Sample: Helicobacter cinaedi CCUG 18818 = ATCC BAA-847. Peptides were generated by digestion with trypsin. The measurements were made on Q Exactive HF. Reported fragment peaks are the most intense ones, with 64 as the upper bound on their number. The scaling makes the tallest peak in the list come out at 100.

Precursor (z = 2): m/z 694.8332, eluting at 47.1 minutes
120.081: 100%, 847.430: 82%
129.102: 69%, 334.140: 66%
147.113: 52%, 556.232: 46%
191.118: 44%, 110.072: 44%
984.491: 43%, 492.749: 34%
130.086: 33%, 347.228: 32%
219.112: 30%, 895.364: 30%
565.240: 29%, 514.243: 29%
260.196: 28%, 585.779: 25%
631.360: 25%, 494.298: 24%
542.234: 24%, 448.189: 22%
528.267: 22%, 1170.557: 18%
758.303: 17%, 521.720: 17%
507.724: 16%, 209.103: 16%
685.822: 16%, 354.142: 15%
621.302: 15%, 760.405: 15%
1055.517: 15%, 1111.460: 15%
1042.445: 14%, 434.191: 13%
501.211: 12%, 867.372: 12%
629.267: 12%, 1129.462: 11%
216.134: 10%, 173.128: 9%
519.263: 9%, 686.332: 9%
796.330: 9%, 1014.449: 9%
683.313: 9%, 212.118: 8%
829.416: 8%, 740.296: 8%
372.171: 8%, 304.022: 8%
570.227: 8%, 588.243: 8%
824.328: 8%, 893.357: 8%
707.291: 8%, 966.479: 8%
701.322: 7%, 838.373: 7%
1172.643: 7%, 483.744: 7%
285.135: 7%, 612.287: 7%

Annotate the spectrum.
y1 at 147.113, y2 at 260.196, y3 at 347.228, y4 at 494.298, y5 at 631.360, y6 at 760.405, y7 at 847.430, y8 at 984.491, y8 2+ at 492.749, y9 at 1055.517, y9 2+ at 528.267, y10 at 1170.557, y10 2+ at 585.779, y11 2+ at 621.302, b2 at 219.112, b3 at 334.140, b5 at 542.234, b6 at 629.267, b7 at 758.303, b8 at 895.364, b8 2+ at 448.189, b9 at 1042.445, b9 2+ at 521.720, b10 at 1129.462, b10 2+ at 565.240, y1-H2O at 129.102, y1-NH3 at 130.086, y7-H2O at 829.416, y8-H2O at 966.479, y8-H2O 2+ at 483.744, y9-H2O 2+ at 519.263, y11-H2O 2+ at 612.287, b7-H2O at 740.296, b10-H2O at 1111.460, b10-H2O 2+ at 556.232, a2 at 191.118, a5 at 514.243, a8 at 867.372, precursor-H2O 2+ at 685.822, internal-AH at 209.103, internal-HF at 285.135, internal-HSE at 354.142, internal-SEHF at 501.211, imm(H) at 110.072, imm(F) at 120.081

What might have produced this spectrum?
FADAHSEHFSLK
Probability: 0.99

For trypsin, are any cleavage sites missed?
The peptide contains none.

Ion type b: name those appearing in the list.
b2, b3, b5, b6, b7, b8, b9 and b10.